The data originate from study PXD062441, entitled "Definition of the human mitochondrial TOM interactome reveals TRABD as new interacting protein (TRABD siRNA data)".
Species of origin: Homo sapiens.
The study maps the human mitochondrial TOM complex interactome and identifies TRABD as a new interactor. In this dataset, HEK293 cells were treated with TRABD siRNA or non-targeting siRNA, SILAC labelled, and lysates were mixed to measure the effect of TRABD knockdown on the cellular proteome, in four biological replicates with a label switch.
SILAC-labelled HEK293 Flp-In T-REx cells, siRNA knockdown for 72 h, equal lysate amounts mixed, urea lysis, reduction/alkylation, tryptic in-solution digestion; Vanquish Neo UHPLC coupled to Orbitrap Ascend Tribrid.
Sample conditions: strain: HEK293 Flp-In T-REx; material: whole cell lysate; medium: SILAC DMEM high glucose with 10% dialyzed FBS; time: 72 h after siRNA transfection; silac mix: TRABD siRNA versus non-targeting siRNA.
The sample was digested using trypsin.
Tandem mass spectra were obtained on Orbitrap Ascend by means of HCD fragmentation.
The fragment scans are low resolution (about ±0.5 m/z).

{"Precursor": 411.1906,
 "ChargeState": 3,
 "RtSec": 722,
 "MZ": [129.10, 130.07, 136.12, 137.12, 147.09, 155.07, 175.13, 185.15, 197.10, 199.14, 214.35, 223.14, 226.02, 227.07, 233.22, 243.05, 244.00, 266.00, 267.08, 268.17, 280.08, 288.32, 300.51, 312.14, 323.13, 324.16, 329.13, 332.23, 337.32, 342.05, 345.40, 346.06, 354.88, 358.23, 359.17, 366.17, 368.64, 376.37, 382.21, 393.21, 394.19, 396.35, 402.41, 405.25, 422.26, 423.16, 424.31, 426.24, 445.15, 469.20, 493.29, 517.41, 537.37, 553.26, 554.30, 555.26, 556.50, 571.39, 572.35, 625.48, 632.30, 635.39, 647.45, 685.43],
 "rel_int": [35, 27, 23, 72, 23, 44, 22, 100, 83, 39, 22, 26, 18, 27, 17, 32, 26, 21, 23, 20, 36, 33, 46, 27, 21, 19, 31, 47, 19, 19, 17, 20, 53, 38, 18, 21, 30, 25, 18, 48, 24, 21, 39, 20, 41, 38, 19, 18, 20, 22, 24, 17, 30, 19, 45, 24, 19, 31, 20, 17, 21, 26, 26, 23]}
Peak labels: y1 +R 175.13 | y3 +GP 329.13 | y5²⁺ +DR 300.51 | y6²⁺ +D 358.23 | b2²⁺ +(+57.02)-RG 136.12 | b5 +MDD 632.30 | a2 or y4²⁺ 243.05
Peptide: (+57.02)-RGMDDDRGPR - 30%
Precursor neutral mass: 1230.550 Da